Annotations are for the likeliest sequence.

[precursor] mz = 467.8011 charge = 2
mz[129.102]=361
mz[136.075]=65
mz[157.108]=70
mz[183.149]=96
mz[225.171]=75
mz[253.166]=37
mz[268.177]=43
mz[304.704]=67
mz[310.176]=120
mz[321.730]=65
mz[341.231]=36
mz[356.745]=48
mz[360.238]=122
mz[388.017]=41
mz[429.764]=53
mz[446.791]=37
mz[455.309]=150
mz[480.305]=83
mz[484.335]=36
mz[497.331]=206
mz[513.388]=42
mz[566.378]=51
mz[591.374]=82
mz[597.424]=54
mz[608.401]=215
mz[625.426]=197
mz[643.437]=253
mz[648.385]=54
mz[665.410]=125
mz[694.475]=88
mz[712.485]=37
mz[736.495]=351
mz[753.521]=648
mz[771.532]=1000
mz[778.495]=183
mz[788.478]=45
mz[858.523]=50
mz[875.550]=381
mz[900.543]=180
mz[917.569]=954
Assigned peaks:
  310.176 y2+ +KY
  665.410 y5+ +ARK
  778.495 y6+ +I
  341.231 b3+ +RIA
  497.331 b4+ +R
  625.426 b5+ +K
  753.521 b6+ +K
  648.385 y5-NH3+
  253.166 b2-NH3+
  480.305 b4-NH3+
  608.401 b5-NH3+
  304.704 b5-NH3++
  736.495 b6-NH3+
  484.335 internal-ARKK
  136.075 immonium Y
Best match: RIARKKY
Est. probability: 0.99
Monoisotopic mass: 933.5872 Da
Precursor mass error: +0.5 ppm
Intensity explained: 36%
Bonds covered: 6 of 6
Organism: Caenorhabditis elegans
Precursor neutral mass: 933.588 Da

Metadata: Organism: Caenorhabditis elegans. Experimental condition: strain: syp-4::ha(ie29); gfp::cosa-1(meIs8); genotype: HA-tagged SYP-4, GFP-tagged COSA-1; material: meiotic nuclei from germline; time: young adult (48 hours after L1); medium: peptone-enriched nematode growth medium with E. coli OP50; treatment: bait: anti-HA antibody (SYP-4::HA); extract: anti-HA immunoprecipitation, in-gel digestion. Enzyme used for proteolysis: chymotrypsin.